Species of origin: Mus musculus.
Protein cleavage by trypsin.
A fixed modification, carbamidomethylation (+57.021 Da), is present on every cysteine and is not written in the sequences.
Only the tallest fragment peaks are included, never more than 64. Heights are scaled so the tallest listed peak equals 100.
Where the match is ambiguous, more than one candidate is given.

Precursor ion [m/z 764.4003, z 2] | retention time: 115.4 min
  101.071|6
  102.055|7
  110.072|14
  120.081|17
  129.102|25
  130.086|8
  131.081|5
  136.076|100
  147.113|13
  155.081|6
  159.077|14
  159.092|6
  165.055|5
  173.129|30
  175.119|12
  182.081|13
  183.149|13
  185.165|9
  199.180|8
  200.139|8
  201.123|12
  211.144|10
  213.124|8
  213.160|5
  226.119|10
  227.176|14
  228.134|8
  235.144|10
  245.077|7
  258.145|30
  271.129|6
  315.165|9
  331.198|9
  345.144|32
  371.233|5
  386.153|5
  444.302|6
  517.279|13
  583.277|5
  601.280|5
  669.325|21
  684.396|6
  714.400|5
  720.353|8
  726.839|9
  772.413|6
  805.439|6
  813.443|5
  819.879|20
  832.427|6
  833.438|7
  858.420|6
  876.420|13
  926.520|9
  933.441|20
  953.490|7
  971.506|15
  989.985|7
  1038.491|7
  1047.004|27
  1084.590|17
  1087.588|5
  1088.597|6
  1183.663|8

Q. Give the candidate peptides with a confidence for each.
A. SAVLEDDKLLVYY, probability 99%

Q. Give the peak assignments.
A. 136.076 [immonium Y]; 345.144 [y2+]; 258.145 [b3+]; 1084.590 [b10+]; 971.506 [b9+]; 159.077 [b2+]; 182.081 [y1+]; 1183.663 [b11+]; 102.055 [immonium E]; 953.490 [b9-H2O+]; 858.420 [b8+]; 371.233 [b4+]; 131.081 [a2+]

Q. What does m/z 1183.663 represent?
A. The peak at m/z 1183.663 is b11+: the first 11 residues (SAVLEDDKLLV), charge 1+.